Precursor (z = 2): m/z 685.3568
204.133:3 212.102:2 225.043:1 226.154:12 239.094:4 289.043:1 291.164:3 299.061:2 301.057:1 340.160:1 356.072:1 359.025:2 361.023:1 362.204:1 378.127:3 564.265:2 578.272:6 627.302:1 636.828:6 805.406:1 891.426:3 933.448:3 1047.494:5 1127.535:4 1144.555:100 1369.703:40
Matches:
1) PKPNQNLSEASGK | near certain
Mass error: -0.5 ppm; Matched intensity: 90%; From protein: Synaptopodin (SYNPO, Q8N3V7); Residues: 711-723; Taxon: Homo sapiens; Precursor neutral mass: 1368.699 Da
Peak annotations:
* 204.133 = y2
* 212.102 = internal-PN
* 226.154 = b2
* 291.164 = y3
* 340.160 = internal-PNQ
* 362.204 = y4
* 564.265 = y11-NH3++
* 578.272 = y6
* 636.828 = y12++
* 805.406 = y8
* 933.448 = y9
* 1047.494 = y10
* 1127.535 = y11-NH3
* 1144.555 = y11
* 1369.703 = precursor

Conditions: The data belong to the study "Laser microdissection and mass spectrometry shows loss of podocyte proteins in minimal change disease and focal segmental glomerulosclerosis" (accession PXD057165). The sample was sourced from Homo sapiens. FFPE kidney sections on PEN slides, deparaffinized; glomeruli laser-microdissected; proteins extracted by heating at 98°C in Tris/zwittergent, reduced with TCEP, alkylated with iodoacetamide, digested with trypsin/LysC; label-free LC-MS/MS on Q Exactive. Sample conditions: material: kidney glomeruli (laser-microdissected, FFPE biopsy); clinical group: membranous nephropathy. The enzyme used for digestion was trypsin. MS instrument: Q Exactive.